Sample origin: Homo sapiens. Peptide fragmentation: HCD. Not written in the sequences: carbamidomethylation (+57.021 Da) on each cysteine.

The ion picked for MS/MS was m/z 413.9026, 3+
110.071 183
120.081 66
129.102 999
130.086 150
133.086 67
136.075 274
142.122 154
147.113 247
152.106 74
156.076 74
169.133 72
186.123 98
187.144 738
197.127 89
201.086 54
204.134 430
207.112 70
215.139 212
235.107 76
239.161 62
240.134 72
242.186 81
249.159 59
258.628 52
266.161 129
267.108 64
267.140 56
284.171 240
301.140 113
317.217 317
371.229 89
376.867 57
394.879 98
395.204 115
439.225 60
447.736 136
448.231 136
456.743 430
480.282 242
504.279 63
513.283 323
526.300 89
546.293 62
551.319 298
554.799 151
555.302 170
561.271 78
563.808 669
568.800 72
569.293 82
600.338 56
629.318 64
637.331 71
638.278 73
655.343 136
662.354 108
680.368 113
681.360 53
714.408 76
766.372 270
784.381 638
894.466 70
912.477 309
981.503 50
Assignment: LTLKEEIEHK
Confidence: very high, 99%
Modified residues: none | Chemical formula: C55H94N14O18 | Explained intensity: 66% | Bonds covered: 9 of 9 | Protein: Zinc finger protein 280A (ZNF280A, P59817) | Residues: 461-470 | Protein's organism: Homo sapiens | Observed mass: 1238.686 Da
Ion assignments:
110.071 → Imm-H
129.102 → y1-H2O
130.086 → y1-NH3
147.113 → y1
187.144 → a2
197.127 → b2-H2O
207.112 → y3(2+)
215.139 → b2
242.186 → internal-LK
266.161 → y2-H2O
267.108 → internal-EH
284.171 → y2
371.229 → internal-LKE
395.204 → y3-H2O
447.736 → y7-H2O(2+)
448.231 → y7-NH3(2+)
456.743 → y7(2+)
504.279 → y8-H2O(2+)
513.283 → y8(2+)
526.300 → y4
554.799 → y9-H2O(2+)
555.302 → y9-H2O(2+)+i
563.808 → y9(2+)
637.331 → y5-H2O
655.343 → y5
714.408 → b6
766.372 → y6-H2O
784.381 → y6
894.466 → y7-H2O
912.477 → y7